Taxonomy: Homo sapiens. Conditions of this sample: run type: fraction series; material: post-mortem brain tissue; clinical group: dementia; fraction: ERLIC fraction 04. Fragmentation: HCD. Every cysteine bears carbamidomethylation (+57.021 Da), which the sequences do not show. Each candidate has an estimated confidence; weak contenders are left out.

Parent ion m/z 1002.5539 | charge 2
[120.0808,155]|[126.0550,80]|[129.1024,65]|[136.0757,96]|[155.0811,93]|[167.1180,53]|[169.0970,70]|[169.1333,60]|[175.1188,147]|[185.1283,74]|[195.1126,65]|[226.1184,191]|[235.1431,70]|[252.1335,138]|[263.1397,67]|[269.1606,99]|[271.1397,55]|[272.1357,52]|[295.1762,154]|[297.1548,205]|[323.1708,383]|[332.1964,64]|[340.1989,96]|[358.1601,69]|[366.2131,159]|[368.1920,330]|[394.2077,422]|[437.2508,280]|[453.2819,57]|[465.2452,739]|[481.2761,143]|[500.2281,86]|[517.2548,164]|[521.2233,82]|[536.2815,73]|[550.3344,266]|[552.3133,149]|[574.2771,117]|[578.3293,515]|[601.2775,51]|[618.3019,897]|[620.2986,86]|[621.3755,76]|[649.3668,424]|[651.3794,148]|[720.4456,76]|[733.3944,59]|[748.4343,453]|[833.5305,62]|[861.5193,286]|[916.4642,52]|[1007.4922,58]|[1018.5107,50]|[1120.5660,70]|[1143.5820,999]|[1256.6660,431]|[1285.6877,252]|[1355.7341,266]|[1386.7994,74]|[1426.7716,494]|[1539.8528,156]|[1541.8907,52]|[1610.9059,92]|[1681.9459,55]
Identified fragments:
175.1188: y1 +R
517.2548: y4 +PMN
618.3019: y5 +T
1143.5820: y10
1256.6660: y11 +L
1355.7341: y12 +V
1426.7716: y13 +A
1539.8528: y14 +I
1610.9059: y15 +A
195.1126: b2 +PP
252.1335: b3 +G
323.1708: b4 +A
394.2077: b5 +A
465.2452: b6 +A
578.3293: b7 +I
649.3668: b8 +A
748.4343: b9 +V
861.5193: b10 +L
1386.7994: b15
272.1357: y2-NH3
500.2281: y4-NH3
601.2775: y5-NH3
167.1180: a2
295.1762: a4
366.2131: a5
437.2508: a6
550.3344: a7
621.3755: a8
155.0811: PG internal
185.1283: AI internal
226.1184: PGA internal
271.1397: GAAA internal
297.1548: PGAA internal
368.1920: PGAAA internal
481.2761: PGAAAI internal
Peptide candidates:
1. PPGAAAIAVLPVTLDTPMNR, 0.99
Modifications: none | Chemical formula: C89H150N24O26S | Theoretical neutral mass: 2003.0874 Da | Bonds covered: 12 of 19 | Protein: Dihydropteridine reductase (QDPR, P09417) | Residues: 172-191 | Organism: Homo sapiens | Measured neutral mass: 2003.093 Da